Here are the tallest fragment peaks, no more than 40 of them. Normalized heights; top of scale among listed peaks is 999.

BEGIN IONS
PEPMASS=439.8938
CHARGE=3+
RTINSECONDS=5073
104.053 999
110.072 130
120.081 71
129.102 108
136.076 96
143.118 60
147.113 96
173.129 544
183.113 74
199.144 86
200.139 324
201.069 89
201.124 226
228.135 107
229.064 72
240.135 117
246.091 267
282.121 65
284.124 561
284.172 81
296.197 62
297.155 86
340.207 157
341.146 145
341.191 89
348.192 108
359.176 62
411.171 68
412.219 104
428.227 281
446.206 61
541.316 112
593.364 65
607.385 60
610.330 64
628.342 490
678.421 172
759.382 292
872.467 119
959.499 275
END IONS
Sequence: MNISLMSLSGHK
Probability correct: 99%
Other possibilities: none found
Chemical formula: C55H96N16O17S2
Precursor error: +1.1 ppm
Matched intensity: 69%
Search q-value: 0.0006
Neutral mass: 1316.660 Da
Order not fixed by the main ion series: M1-N2, S7-L8
Annotated peaks:
ion	m/z
imm M	104.05
internal IS-CO	173.13
y(6)+	628.34
internal NI-CO	200.14
y(7)+	759.38
y(4)+	428.23
y(9)+	959.50
b(2)+	246.09
internal IS	201.12
imm H	110.07
y(8)+	872.47
y(1)-H2O+	129.10
internal NI	228.14
y(1)+	147.11
y(3)+	341.19
y(2)+	284.17
internal IS-H2O	183.11
b(2)-NH3+	229.06
internal SGH	282.12
y(6)-H2O+	610.33
b(3)+	359.18
b(4)+	446.21

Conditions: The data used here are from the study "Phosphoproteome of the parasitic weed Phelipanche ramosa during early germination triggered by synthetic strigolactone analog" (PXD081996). The sample: organism: Phelipanche ramosa; material: seeds. Proteolytic enzyme: trypsin. Instrument used: Orbitrap Exploris 240. Fragmentation used: HCD.